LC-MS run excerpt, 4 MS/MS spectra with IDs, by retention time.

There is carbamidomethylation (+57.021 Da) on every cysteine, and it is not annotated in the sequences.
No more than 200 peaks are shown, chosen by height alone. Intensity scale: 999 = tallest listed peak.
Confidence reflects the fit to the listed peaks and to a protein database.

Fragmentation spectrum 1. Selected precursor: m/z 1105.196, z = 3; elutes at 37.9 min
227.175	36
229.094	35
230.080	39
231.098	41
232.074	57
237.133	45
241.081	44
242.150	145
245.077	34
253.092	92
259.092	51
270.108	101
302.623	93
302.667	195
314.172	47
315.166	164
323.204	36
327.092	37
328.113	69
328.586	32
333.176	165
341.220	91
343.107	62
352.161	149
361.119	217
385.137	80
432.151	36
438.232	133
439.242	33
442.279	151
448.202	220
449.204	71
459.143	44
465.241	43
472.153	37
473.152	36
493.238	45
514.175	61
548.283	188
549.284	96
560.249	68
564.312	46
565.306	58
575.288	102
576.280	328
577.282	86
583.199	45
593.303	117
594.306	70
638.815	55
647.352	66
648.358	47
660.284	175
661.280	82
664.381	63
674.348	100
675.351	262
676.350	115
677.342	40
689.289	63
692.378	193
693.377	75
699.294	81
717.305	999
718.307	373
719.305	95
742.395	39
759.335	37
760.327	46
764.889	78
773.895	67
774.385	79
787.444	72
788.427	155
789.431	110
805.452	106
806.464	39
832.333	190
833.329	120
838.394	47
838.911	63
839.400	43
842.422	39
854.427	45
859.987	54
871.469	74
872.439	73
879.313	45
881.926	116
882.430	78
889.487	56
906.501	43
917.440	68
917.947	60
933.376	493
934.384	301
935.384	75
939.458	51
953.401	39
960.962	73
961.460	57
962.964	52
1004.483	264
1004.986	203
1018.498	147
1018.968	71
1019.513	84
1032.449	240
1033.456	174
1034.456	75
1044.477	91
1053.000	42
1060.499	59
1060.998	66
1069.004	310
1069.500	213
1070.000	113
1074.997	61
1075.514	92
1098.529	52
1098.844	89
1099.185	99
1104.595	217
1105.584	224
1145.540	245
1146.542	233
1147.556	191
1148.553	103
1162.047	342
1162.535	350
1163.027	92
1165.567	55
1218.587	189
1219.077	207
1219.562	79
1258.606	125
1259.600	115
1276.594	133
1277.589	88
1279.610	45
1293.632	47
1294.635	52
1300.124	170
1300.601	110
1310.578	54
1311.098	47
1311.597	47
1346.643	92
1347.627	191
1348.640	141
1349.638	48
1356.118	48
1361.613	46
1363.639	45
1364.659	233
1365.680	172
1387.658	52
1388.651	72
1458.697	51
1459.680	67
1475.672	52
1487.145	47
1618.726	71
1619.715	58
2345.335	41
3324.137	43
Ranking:
1. QLVDHVLTEEEAKAECAEILVTDGPDDEGK selected as M+3 - firm
Mods: only the fixed ones
Monoisotopic mass: 3309.5558 Da
Intensity explained: 55%
Bonds covered: 20 of 29
From protein: Ubiquinol cytochrome c reductase cytochrome c1 (EmuJ_000190600, A0A087W082)
Neutral mass: 3312.566 Da (M+3 peak)
Fragment ions: 227.175 = int. IL | 231.098 = int. TE | 232.074 = int. CA | 237.133 = int. HV | 241.081 = int. EE-18 | 242.150 = b2 | 245.077 = int. DE | 253.092 = int. DH | 259.092 = int. EE | 270.108 = int. DGP | 314.172 = int. AEI | 315.166 = y3-18 | 323.204 = b3-18 | 328.113 = int. PDD | 333.176 = y3 | 341.220 = b3 | 343.107 = int. AEC-18 | 352.161 = int. VDH | 361.119 = int. AEC | 385.137 = int. DGPD | 432.151 = int. AECA | 438.232 = b4-18 | 448.202 = y4 | 449.204 = y4 iso1 | 514.175 = int. PDDEG | 565.306 = a5 | 575.288 = b5-18 | 576.280 = b5-17 | 577.282 = b5-17 iso1 | 593.303 = b5 | 594.306 = b5 iso1 | 660.284 = y6 | 664.381 = a6 | 675.351 = b6-17 | 676.350 = b6-17 iso1 | 692.378 = b6 | 693.377 = b6 iso1 | 699.294 = y7-18 | 717.305 = y7 | 718.307 = y7 iso1 | 719.305 = y7 iso2 | 773.895 = b14-17(2+) | 787.444 = b7-18 | 788.427 = b7-17 | 789.431 = b7-17 iso1 | 805.452 = b7 | 832.333 = y8 | 833.329 = y8 iso1 | 889.487 = b8-17 | 906.501 = b8 | 933.376 = y9 | 934.384 = y9 iso1 | 935.384 = y9 iso2 | 1032.449 = y10 | 1033.456 = y10 iso1 | 1034.456 = y10 iso2 | 1074.997 = b19-17(2+) | 1098.529 = precursor-17(3+) | 1145.540 = y11 | 1146.542 = y11 iso1 | 1258.606 = y12 | 1259.600 = y12 iso1 | 1276.594 = b11-17 | 1277.589 = b11-17 iso1 | 1293.632 = b11 | 1294.635 = b11 iso1 | 1346.643 = b12-18 | 1347.627 = b12-17 | 1348.640 = b12-17 iso1 | 1349.638 = b12-17 iso2 | 1364.659 = b12 | 1365.680 = b25-18(2+) | 1387.658 = y13 | 1388.651 = y13 iso1 | 1458.697 = y14 | 1618.726 = y15

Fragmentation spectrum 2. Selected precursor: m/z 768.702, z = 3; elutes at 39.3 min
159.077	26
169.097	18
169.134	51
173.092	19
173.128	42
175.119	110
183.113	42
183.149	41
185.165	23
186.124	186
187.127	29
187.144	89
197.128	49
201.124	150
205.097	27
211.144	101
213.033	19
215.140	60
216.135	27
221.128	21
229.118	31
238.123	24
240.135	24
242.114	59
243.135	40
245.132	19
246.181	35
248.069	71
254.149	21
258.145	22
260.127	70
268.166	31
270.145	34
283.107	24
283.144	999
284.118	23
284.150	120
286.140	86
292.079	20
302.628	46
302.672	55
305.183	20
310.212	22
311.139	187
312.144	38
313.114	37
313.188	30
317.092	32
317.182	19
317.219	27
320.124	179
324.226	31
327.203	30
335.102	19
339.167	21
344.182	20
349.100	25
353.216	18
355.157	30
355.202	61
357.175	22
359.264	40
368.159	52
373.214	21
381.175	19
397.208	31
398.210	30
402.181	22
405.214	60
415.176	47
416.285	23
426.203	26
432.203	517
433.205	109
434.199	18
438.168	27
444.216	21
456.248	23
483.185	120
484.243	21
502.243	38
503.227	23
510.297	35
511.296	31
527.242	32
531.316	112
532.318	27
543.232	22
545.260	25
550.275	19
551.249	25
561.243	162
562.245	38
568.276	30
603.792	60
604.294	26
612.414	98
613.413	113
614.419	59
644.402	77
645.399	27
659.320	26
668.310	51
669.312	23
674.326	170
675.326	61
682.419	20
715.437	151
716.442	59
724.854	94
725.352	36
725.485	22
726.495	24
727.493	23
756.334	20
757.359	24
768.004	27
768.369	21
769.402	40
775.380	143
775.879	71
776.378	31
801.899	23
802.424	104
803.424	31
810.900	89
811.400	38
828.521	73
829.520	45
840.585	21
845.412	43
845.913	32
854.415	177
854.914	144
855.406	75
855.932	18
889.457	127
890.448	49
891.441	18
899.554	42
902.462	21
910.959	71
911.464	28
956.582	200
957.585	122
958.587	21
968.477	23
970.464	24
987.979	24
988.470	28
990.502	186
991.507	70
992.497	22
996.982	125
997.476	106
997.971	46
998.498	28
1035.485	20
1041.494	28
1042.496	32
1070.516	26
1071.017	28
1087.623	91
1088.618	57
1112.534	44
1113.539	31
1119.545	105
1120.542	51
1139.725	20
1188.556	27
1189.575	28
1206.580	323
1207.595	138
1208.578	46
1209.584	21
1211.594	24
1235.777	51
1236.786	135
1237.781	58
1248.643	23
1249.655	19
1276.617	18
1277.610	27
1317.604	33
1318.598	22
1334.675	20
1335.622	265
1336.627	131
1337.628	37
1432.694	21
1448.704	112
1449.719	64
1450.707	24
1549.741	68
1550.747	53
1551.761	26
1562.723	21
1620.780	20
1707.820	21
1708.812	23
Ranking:
1. YFGDISATLESETSKLEPCR selected as M+1 - firm
Mods: only the fixed ones
Monoisotopic mass: 2302.0787 Da
Intensity explained: 59%
Bonds covered: 18 of 19
From protein: Mitochondrial-processing peptidase subunit beta (EmuJ_000113700, A0A087VZ00)
Neutral mass: 2303.084 Da (M+1 peak)
Fragment ions: 159.077 = int. SA | 173.092 = int. AT | 173.128 = int. IS-28 | 175.119 = y1 | 183.113 = int. IS-18 | 187.144 = int. TL-28 | 197.128 = int. TL-18 | 201.124 = int. IS | 205.097 = int. FG | 215.140 = int. TL | 216.135 = int. SK | 229.118 = int. DI | 243.135 = int. LE | 283.144 = a2 | 284.150 = a2 iso1 | 286.140 = int. GDI | 311.139 = b2 | 312.144 = b2 iso1 | 317.182 = int. TSK | 320.124 = int. FGD | 344.182 = int. TLE | 368.159 = b3 | 415.176 = y3-17 | 432.203 = y3 | 433.205 = int. FGDI | 483.185 = b4 | 543.232 = y4-18 | 561.243 = y4 | 562.245 = y4 iso1 | 603.792 = y10(2+) | 604.294 = y10(2+) iso1 | 668.310 = y11(2+) | 674.326 = y5 | 675.326 = y5 iso1 | 724.854 = y12(2+) | 725.352 = y12(2+) iso1 | 768.369 = precursor(3+) | 775.380 = y13(2+) | 775.879 = y13(2+) iso1 | 776.378 = y13(2+) iso2 | 801.899 = y14-18(2+) | 802.424 = y6 | 803.424 = y6 iso1 | 810.900 = y14(2+) | 811.400 = y14(2+) iso1 | 845.412 = y15-18(2+) | 845.913 = y15-18(2+) iso1 | 854.415 = y15(2+) | 854.914 = y15(2+) iso1 | 889.457 = y7 | 910.959 = y16(2+) | 911.464 = y16(2+) iso1 | 968.477 = b9 | 987.979 = y18-18(2+) | 990.502 = y8 | 991.507 = y8 iso1 | 996.982 = y18(2+) | 997.476 = y18(2+) iso1 | 997.971 = y18(2+) iso2 | 1070.516 = y19(2+) | 1071.017 = y19(2+) iso1 | 1119.545 = y9 | 1120.542 = y9 iso1 | 1188.556 = y10-18 | 1206.580 = y10 | 1317.604 = y11-18 | 1318.598 = y11-18 iso1 | 1335.622 = y11 | 1336.627 = y11 iso1 | 1337.628 = y11 iso2 | 1448.704 = y12 | 1449.719 = y12 iso1 | 1549.741 = y13 | 1550.747 = y13 iso1 | 1551.761 = y13 iso2 | 1620.780 = y14 | 1707.820 = y15 | 1708.812 = y15 iso1

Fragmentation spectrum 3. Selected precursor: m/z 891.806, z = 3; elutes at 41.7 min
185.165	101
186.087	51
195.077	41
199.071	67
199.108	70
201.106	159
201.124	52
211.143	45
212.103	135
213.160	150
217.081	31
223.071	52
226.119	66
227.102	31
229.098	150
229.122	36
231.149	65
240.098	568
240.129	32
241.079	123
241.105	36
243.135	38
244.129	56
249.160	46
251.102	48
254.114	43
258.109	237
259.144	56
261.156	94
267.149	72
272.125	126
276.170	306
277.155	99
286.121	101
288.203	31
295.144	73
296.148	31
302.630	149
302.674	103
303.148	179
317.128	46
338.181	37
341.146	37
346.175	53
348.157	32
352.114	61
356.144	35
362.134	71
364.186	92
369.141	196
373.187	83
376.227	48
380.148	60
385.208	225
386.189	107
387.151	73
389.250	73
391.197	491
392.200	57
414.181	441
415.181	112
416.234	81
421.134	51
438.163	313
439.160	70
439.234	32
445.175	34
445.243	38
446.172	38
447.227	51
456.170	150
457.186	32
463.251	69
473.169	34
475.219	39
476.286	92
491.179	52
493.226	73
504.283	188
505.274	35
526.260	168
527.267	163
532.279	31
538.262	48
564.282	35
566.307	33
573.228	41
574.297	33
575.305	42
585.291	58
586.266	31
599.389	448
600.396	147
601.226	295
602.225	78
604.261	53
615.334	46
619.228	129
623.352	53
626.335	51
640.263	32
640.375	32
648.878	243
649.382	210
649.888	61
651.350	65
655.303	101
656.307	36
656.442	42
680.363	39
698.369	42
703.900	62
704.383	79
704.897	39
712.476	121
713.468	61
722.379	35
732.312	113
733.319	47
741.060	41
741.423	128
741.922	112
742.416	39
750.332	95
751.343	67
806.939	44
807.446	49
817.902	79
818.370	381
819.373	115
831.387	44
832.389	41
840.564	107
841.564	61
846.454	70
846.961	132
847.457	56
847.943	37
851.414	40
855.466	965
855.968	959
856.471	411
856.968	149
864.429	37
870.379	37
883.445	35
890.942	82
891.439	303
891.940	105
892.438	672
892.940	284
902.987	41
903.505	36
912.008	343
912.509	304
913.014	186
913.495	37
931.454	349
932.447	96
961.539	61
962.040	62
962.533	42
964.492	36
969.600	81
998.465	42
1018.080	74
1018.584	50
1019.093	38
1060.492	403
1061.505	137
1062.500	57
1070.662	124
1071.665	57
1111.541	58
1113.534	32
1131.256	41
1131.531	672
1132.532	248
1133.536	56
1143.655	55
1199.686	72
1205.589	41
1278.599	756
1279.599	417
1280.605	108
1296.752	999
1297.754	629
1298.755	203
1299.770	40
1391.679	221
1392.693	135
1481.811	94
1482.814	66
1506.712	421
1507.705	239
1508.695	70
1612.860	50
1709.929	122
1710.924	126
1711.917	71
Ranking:
1. EQESYLVLPMGQPETEKLPITIR selected as M+2 - firm
Mods: none
Monoisotopic mass: 2670.3939 Da
Intensity explained: 45%
Bonds covered: 17 of 22
From protein: Expressed conserved protein (EmuJ_000573000, A0A068Y567)
Neutral mass: 2672.396 Da (M+2 peak)
Fragment ions: 240.098 = b2-18 | 241.079 = b2-17 | 258.109 = b2 | 286.121 = int. PMG | 288.203 = y2 | 317.128 = int. MGQ | 346.175 = int. SYL-18 | 362.134 = int. ESY-18 | 364.186 = int. SYL | 369.141 = b3-18 | 380.148 = int. ESY | 387.151 = b3 | 389.250 = y3 | 414.181 = int. PMGQ | 415.181 = int. PMGQ iso1 | 456.170 = b4-18 | 493.226 = int. ESYL | 585.291 = int. PETEK | 599.389 = y5 | 600.396 = y5 iso1 | 619.228 = b5-18 | 640.375 = y11-17(2+) | 648.878 = y11(2+) | 649.382 = y11(2+) iso1 | 649.888 = y11(2+) iso2 | 698.369 = int. PETEKL | 703.900 = y12-18(2+) | 704.383 = y12-17(2+) | 712.476 = y6 | 732.312 = b6-18 | 733.319 = b6-18 iso1 | 741.423 = y13(2+) | 741.922 = y13(2+) iso1 | 750.332 = b6 | 806.939 = y14(2+) | 807.446 = y14(2+) iso1 | 831.387 = b7-18 | 832.389 = b7-18 iso1 | 840.564 = y7 | 841.564 = y7 iso1 | 846.454 = y15-18(2+) | 846.961 = y15-17(2+) | 847.457 = y15-17(2+) iso1 | 855.466 = y15(2+) | 855.968 = y15(2+) iso1 | 856.471 = y15(2+) iso2 | 856.968 = y15(2+) iso3 | 903.505 = y16-17(2+) | 912.008 = y16(2+) | 912.509 = y16(2+) iso1 | 913.014 = y16(2+) iso2 | 961.539 = y17(2+) | 962.040 = y17(2+) iso1 | 962.533 = y17(2+) iso2 | 969.600 = y8 | 1018.080 = y18(2+) | 1018.584 = y18(2+) iso1 | 1019.093 = y18(2+) iso2 | 1070.662 = y9 | 1071.665 = y9 iso1 | 1199.686 = y10 | 1296.752 = y11 | 1297.754 = y11 iso1 | 1298.755 = y11 iso2 | 1481.811 = y13 | 1482.814 = y13 iso1 | 1612.860 = y14 | 1709.929 = y15 | 1710.924 = y15 iso1 | 1711.917 = y15 iso2

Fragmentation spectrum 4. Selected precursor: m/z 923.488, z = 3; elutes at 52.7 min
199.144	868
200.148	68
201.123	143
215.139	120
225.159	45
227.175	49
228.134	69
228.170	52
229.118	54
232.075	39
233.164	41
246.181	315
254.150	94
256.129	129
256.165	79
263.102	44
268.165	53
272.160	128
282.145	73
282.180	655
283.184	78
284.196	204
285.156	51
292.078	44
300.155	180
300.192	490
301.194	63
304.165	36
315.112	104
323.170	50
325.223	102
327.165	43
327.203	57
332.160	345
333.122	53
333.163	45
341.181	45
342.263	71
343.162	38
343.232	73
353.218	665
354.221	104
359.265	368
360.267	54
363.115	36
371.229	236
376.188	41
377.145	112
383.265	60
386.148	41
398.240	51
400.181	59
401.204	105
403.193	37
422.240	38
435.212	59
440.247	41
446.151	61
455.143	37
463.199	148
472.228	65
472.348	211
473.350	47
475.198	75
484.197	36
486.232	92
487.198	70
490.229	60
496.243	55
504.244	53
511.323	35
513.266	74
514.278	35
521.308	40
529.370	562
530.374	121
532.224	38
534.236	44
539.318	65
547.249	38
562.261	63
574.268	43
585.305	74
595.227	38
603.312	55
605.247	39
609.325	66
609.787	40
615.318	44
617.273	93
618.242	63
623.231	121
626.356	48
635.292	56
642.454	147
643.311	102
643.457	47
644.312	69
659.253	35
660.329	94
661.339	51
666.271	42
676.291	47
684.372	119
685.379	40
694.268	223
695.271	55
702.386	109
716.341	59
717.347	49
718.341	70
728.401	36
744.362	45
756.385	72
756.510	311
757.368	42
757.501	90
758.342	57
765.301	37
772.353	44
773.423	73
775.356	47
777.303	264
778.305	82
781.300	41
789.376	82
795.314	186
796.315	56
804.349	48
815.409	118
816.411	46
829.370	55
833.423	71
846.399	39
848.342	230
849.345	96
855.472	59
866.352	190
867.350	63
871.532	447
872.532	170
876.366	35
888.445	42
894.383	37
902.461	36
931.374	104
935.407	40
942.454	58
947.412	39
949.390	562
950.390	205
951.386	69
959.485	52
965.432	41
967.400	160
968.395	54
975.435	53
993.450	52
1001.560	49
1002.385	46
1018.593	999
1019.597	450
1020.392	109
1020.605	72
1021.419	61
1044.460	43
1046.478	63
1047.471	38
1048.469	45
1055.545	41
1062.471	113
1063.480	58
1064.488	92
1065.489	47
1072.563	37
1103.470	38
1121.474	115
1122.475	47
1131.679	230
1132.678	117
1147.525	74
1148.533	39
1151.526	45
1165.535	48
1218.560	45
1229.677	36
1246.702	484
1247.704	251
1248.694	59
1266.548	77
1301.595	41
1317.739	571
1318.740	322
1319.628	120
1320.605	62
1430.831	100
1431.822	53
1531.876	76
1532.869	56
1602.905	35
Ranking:
1. VVTAPAYMCATATIADIFDNIGLLVK selected as M+1 - firm
Mods: only the fixed ones
Monoisotopic mass: 2766.4336 Da
Intensity explained: 63%
Bonds covered: 21 of 25
From protein: ES1 protein mitochondrial (EmuJ_000999800, A0A068YBX1)
Neutral mass: 2767.442 Da (M+1 peak)
Fragment ions: 199.144 = b2 | 200.148 = b2 iso1 | 201.123 = int. VT | 215.139 = int. TI | 227.175 = int. LL | 228.134 = int. NI | 228.170 = y2-18 | 229.118 = int. DI | 232.075 = int. CA | 246.181 = y2 | 254.150 = int. VTA-18 | 263.102 = int. FD | 272.160 = int. VTA | 282.180 = b3-18 | 283.184 = b3-18 iso1 | 284.196 = int. IGL | 285.156 = int. NIG | 292.078 = int. MC | 300.155 = int. IAD | 300.192 = b3 | 301.194 = b3 iso1 | 315.112 = int. CAT-18 | 332.160 = int. PAY | 333.122 = int. CAT | 333.163 = int. PAY iso1 | 341.181 = int. TAPA | 343.162 = int. DNI | 343.232 = a4 | 353.218 = b4-18 | 354.221 = b4-18 iso1 | 359.265 = y3 | 360.267 = y3 iso1 | 363.115 = int. MCA | 371.229 = b4 | 376.188 = int. DIF | 377.145 = int. FDN | 383.265 = int. GLLV | 398.240 = int. NIGL | 400.181 = int. DNIG | 401.204 = int. TIAD | 455.143 = int. YMC | 463.199 = int. PAYM | 472.348 = y4 | 473.350 = y4 iso1 | 490.229 = int. IFDN | 511.323 = a6 | 521.308 = b6-18 | 529.370 = y5 | 530.374 = y5 iso1 | 539.318 = b6 | 623.231 = int. PAYMC | 642.454 = y6 | 643.457 = y6 iso1 | 684.372 = b7-18 | 685.379 = b7-18 iso1 | 694.268 = int. PAYMCA | 695.271 = int. PAYMCA iso1 | 702.386 = b7 | 815.409 = b8-18 | 816.411 = b8-18 iso1 | 833.423 = b8 | 871.532 = y8 | 872.532 = y8 iso1 | 975.435 = b9-18 | 993.450 = b9 | 1001.560 = y9-17 | 1018.593 = y9 | 1019.597 = y9 iso1 | 1020.605 = y9 iso2 | 1046.478 = b10-18 | 1064.488 = b10 | 1065.489 = b10 iso1 | 1131.679 = y10 | 1132.678 = y10 iso1 | 1147.525 = b11-18 | 1148.533 = b11-18 iso1 | 1165.535 = b11 | 1218.560 = b12-18 | 1229.677 = y11-17 | 1246.702 = y11 | 1247.704 = y11 iso1 | 1317.739 = y12 | 1318.740 = y12 iso1 | 1430.831 = y13 | 1531.876 = y14 | 1532.869 = y14 iso1 | 1602.905 = y15

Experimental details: The sample was prepared from Echinococcus multilocularis. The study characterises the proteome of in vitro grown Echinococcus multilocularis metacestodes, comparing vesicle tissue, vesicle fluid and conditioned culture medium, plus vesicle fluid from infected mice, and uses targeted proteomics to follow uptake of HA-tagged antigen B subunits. Sample conditions: material: metacestode vesicle tissue; method: nanoLC C18, Q Exactive, data-dependent label-free. Enzyme used for proteolysis: trypsin. Fragmentation: HCD.